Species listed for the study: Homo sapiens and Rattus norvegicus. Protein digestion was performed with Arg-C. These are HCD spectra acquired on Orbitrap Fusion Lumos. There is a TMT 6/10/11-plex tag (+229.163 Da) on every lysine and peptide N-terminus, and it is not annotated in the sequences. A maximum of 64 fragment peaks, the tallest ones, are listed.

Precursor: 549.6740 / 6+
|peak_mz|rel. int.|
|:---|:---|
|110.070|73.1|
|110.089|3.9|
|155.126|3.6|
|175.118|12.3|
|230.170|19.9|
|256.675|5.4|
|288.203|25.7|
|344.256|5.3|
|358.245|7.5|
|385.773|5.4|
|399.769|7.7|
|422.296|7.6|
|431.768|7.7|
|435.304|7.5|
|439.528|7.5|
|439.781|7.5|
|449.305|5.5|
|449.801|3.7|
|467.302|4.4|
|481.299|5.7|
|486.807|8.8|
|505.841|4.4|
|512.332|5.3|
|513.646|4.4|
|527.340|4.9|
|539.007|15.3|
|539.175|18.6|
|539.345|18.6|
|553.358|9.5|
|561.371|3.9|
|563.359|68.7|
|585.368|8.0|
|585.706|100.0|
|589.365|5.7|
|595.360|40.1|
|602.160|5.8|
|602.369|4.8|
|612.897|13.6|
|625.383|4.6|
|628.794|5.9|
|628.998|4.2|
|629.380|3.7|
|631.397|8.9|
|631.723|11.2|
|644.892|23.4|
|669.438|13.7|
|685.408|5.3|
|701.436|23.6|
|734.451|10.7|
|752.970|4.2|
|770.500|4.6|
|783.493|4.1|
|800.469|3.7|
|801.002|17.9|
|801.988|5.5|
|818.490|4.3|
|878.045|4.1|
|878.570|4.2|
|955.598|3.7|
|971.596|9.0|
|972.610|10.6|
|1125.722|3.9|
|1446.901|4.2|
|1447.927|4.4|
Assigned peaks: imm H (110.07); y1 (175.12); whole tag (230.17); y2 (288.20); b2^2 (358.25); b3^2 (431.77); b4^2 (481.30); y6^2 (486.81); b9^3 (513.65); y7-18^2 (527.34); parent-64^6 (539.01); parent-64^6 13C (539.18); parent-64^6 13C2 (539.35); y11^3 (553.36); y12^3 (585.71); b6^2 (595.36); y13^3 (631.40); b7^2 (644.89); int(PKTE) (685.41); b8^2 (701.44); int(PGKATV) (783.49); y10^2 (801.00); b10^2 (818.49); y12^2 (878.05); y6-17 (955.60); y6 (972.61)
Peptide candidates: {"KQM(+15.99)VIDVLHPGKATVPKTEIR": "99%"}
Calculated monoisotopic mass: 3291.9876 Da; Backbone bonds with an ion: 12 of 20; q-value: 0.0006; Order taken from the database: K1-Q2, I5-D6, K12-V15, P16-E19